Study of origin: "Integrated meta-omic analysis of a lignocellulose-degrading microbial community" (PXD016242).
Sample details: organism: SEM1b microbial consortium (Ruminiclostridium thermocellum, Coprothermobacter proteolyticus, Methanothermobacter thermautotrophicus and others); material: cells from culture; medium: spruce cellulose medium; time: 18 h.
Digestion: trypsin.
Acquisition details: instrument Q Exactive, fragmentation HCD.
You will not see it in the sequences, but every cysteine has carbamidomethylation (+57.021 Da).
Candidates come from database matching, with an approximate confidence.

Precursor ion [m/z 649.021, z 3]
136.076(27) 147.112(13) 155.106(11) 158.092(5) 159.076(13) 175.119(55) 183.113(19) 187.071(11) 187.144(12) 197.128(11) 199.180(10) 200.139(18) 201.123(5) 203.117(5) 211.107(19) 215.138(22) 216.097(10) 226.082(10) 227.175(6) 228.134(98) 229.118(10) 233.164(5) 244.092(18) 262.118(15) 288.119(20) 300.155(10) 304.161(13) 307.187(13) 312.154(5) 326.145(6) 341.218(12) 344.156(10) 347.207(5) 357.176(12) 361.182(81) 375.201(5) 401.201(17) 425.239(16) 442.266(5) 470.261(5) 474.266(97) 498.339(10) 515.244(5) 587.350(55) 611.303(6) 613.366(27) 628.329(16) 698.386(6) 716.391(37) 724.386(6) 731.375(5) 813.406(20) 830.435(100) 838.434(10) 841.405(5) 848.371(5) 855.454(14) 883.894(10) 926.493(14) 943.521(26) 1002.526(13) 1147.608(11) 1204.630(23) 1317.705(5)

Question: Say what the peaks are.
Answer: 158.09 [y1-NH3]; 159.08 [TG internal]; 175.12 [y1]; 187.07 [GE internal]; 187.14 [IT-CO internal]; 197.13 [IT-H2O internal]; 199.18 [IL-CO internal]; 200.14 [a2]; 211.11 [b2-NH3]; 215.14 [IT internal]; 216.10 [NE-CO internal]; 226.08 [NE-H2O internal]; 227.18 [IL internal]; 228.13 [b2]; 244.09 [NE internal]; 262.12 [GGF internal]; 288.12 [TGE internal]; 300.16 [GEI internal]; 304.16 [y2]; 341.22 [b3]; 344.16 [y3-NH3]; 357.18 [LNE internal]; 361.18 [y3]; 375.20 [FLN internal]; 401.20 [ITGE internal]; 425.24 [b4-NH3]; 442.27 [b4]; 470.26 [LNEI internal]; 474.27 [y4]; 587.35 [y5]; 611.30 [b6-NH3]; 628.33 [b6]; 698.39 [y6-H2O]; 716.39 [y6]; 724.39 [b7-NH3]; 813.41 [y7-NH3]; 830.44 [y7]; 838.43 [b9-NH3]; 855.45 [b9]; 926.49 [y8-NH3]; 943.52 [y8]; 1002.53 [b10]; 1147.61 [y10]; 1204.63 [y11]; 1317.71 [y12]

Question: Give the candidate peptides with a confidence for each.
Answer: LNITGEIGGFLNEILGER - good, 90%